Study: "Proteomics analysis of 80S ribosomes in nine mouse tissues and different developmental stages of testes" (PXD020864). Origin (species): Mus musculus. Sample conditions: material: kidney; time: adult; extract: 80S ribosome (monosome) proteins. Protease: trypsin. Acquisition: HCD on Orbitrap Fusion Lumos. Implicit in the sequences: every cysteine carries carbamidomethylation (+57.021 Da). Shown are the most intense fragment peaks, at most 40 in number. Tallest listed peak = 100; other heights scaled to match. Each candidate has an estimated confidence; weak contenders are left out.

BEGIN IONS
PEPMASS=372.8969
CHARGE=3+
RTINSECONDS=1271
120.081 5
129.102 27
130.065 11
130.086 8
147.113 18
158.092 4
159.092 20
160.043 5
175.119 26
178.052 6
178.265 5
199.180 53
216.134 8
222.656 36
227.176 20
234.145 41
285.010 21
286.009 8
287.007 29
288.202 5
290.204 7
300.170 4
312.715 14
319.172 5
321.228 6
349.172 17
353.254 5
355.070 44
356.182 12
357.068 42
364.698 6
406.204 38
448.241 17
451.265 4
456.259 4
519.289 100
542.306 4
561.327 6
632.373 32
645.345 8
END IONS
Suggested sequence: KKIWLVDSK - high, 99%
Modified residues: none; Molecular formula: C53H89N13O13; Monoisotopic mass: 1115.6703 Da; Share of listed intensity explained: 23%; Cleavages seen: 6 of 8; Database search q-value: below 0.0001; Protein's organism: Mus musculus; Neutral mass: 1115.669 Da
Annotation:
mz,ion
147.113,y1
234.145,y2
349.172,y3
448.241,y4
561.327,y5
129.102,b2 2+
130.086,y1-NH3
216.134,y2-H2O
353.254,b3-NH3
159.092,immonium W